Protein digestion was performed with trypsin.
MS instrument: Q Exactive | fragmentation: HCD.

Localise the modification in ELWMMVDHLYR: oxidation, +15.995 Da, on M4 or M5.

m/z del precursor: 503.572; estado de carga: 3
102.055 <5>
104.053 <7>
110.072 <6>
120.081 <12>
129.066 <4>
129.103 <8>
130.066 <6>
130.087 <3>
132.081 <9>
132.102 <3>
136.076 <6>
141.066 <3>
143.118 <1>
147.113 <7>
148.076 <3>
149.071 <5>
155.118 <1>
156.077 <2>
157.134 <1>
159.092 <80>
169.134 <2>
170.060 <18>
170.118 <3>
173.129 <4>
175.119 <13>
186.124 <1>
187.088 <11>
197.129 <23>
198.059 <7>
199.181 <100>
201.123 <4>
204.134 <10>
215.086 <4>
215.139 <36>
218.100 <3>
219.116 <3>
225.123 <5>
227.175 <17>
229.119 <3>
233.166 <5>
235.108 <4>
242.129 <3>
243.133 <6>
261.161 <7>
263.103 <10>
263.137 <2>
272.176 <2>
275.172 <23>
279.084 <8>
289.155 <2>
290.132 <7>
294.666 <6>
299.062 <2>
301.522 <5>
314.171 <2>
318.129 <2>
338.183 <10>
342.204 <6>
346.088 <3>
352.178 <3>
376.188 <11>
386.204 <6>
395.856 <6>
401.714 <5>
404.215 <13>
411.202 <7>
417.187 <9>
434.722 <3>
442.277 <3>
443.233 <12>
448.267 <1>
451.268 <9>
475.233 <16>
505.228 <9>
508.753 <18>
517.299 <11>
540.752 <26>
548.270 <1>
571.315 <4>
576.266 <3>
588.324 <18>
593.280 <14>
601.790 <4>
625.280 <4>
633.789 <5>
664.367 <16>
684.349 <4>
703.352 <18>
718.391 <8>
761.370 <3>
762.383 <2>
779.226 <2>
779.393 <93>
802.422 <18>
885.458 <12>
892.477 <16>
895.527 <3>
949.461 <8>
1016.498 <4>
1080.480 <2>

Fits M5, not M4: y(7)++ at 475.233 and y(7) at 949.461. The peptide is ELWMM[+15.9949]VDHLYR, with the modification on M5.

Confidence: 99%
Ion assignments: 175.119 = y(1) | 338.183 = y(2) | 451.268 = y(3) | 588.324 = y(4) | 294.666 = y(4)++ | 703.352 = y(5) | 352.178 = y(5)++ | 802.422 = y(6) | 401.714 = y(6)++ | 949.461 = y(7) | 475.233 = y(7)++ | 540.752 = y(8)++ | 633.789 = y(9)++ | 243.133 = b(2) | 885.458 = y(7)-CH4SO | 443.233 = y(7)-CH4SO++ | 1016.498 = y(8)-CH4SO | 508.753 = y(8)-CH4SO++ | 601.790 = y(9)-CH4SO++ | 625.280 = y(9)-NH3++ | 225.123 = b(2)-H2O | 411.202 = b(3)-H2O | 102.055 = a(1) | 215.139 = a(2) | 104.053 = immonium M | 110.072 = immonium H | 136.076 = immonium Y | 159.092 = immonium W
Further peaks fit a co-eluting peptide: LIDFLEAGK, 2+, precursor 503.28. Ions: 147.113 = y(1) | 204.134 = y(2) | 227.175 = b(2) | 275.172 = y(3) | 342.204 = b(3) | 404.215 = y(4) | 517.299 = y(5) | 664.367 = y(6) | 779.393 = y(7) | 892.477 = y(8)